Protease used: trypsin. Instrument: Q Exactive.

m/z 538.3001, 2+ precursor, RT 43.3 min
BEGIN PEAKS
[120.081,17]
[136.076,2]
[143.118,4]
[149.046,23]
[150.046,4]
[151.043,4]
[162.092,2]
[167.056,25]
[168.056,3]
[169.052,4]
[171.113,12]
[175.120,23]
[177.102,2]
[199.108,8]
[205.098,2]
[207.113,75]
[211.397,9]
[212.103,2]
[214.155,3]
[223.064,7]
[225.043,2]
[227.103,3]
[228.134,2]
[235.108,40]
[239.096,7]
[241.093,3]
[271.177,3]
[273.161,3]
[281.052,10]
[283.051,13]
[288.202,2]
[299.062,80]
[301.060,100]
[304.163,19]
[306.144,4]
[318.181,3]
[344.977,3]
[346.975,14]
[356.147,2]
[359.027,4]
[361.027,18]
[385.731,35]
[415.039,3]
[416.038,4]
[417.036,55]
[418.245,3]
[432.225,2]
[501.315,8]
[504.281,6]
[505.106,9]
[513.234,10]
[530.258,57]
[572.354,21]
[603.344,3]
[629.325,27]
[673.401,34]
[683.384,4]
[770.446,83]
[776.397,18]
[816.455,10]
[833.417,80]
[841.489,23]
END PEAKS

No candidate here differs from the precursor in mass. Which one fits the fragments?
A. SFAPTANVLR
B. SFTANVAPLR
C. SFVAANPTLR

Answer: A

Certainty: 99%
Assigned peaks:
* 120.08 = immonium F
* 175.12 = y1
* 207.11 = a2
* 235.11 = b2
* 271.18 = y2-NH3
* 288.20 = y2
* 306.14 = b3
* 385.73 = y7²⁺
* 501.32 = y4
* 572.35 = y5
* 673.40 = y6
* 770.45 = y7
* 841.49 = y8